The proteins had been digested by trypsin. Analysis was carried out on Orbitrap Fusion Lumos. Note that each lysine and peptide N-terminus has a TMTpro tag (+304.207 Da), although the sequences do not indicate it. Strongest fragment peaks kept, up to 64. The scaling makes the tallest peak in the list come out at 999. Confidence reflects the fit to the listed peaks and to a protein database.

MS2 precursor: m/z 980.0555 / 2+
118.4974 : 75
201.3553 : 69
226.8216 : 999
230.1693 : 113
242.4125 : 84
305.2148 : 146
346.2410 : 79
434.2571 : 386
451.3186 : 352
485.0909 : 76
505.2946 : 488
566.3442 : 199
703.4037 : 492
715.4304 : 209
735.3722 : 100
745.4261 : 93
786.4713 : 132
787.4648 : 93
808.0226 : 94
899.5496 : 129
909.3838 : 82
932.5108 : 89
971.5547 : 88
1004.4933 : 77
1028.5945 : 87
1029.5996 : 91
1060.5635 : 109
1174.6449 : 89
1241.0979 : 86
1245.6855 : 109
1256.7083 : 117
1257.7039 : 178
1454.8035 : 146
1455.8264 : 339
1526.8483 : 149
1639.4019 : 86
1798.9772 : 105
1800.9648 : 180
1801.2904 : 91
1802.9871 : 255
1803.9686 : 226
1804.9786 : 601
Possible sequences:
1) EAPLAIELDHDK [0.99]
PTMs: only the fixed ones
Chemical formula: C75[13C]14H145N17[15N]4O27
Calculated monoisotopic mass: 1958.0970 Da
Precursor mass error: -0.3 ppm
Explained intensity: 43%
Cleavages seen: 9 of 11
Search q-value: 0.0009
Precursor neutral mass: 1958.096 Da
Residues the ladder does not order: P3-L4, L8-D9
Fragment ions:
118.4974 : 75 [n/a]
201.3553 : 69 [n/a]
226.8216 : 999 [n/a]
230.1693 : 113 [n/a]
242.4125 : 84 [n/a]
305.2148 : 146 [tag ion]
346.2410 : 79 [n/a]
434.2571 : 386 [b1]
451.3186 : 352 [y1]
485.0909 : 76 [n/a]
505.2946 : 488 [b2]
566.3442 : 199 [y2]
703.4037 : 492 [y3]
715.4304 : 209 [b4]
735.3722 : 100 [n/a]
745.4261 : 93 [n/a]
786.4713 : 132 [b5]
787.4648 : 93 [n/a]
808.0226 : 94 [n/a]
899.5496 : 129 [b6]
909.3838 : 82 [n/a]
932.5108 : 89 [n/a]
971.5547 : 88 [precursor-NH3^2+]
1004.4933 : 77 [n/a]
1028.5945 : 87 [b7]
1029.5996 : 91 [b7 iso1]
1060.5635 : 109 [y6]
1174.6449 : 89 [n/a]
1241.0979 : 86 [n/a]
1245.6855 : 109 [n/a]
1256.7083 : 117 [b9]
1257.7039 : 178 [b9 iso1]
1454.8035 : 146 [y10]
1455.8264 : 339 [n/a]
1526.8483 : 149 [n/a]
1639.4019 : 86 [n/a]
1798.9772 : 105 [n/a]
1800.9648 : 180 [n/a]
1801.2904 : 91 [n/a]
1802.9871 : 255 [n/a]
1803.9686 : 226 [n/a]
1804.9786 : 601 [n/a]